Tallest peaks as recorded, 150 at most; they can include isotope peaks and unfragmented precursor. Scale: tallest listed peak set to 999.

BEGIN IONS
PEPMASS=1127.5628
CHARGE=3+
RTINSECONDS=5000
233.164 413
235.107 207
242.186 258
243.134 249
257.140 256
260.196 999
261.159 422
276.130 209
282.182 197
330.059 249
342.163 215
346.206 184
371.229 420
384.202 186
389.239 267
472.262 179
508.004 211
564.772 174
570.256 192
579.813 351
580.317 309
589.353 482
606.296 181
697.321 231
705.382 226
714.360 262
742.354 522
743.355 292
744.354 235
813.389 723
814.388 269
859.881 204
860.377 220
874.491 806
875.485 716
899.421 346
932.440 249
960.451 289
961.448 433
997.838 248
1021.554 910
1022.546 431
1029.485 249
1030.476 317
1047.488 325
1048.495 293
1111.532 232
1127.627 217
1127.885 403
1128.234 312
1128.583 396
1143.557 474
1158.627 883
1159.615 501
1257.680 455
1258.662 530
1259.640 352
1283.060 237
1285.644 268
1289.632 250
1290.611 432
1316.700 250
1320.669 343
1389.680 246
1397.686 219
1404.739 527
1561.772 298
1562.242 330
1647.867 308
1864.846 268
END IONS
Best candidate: IFETNHAFSIESDSGVELFVHFGIDTVELK - 99%
Mods: none
Molecular formula: C155H230N36O49
Calculated monoisotopic mass: 3379.6612 Da
Intensity explained: 53%
Bonds covered: 15 of 29
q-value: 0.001
From protein: PTS system glucose-specific EIIA component (crr, P69783)
Location: 71-100
Protein's organism: Escherichia coli
Observed mass: 3379.667 Da
Peak annotations:
- 260.196: y2
- 1021.554: y9
- 1158.627: y10
- 874.491: y8
- 813.389: b7
- 1404.739: y12
- 742.354: b6
- 589.353: y5
- 1143.557: b10-NH3
- 1257.680: y11
- 261.159: b2
- 371.229: y3-H2O
- 233.164: a2
- 579.813: y10^2
- 1047.488: b9
- 1030.476: b9-NH3
- 580.317: y10^2+i
- 1048.495: b9+i
- 743.355: b6+i
- 960.451: b8
- 814.388: b7+i
- 389.239: y3
- 714.360: a6
- 242.186: y2-H2O
- 1289.632: b11
- 932.440: b17^2
- 1029.485: b9-H2O
- 243.134: internal IE
- 744.354: b6+2i
- 235.107: internal FS
- 384.202: internal FVH

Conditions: Taxonomy: Escherichia coli. The digest was prepared with trypsin. The peptide ions were fragmented by HCD; the mass spectrometer was Q Exactive.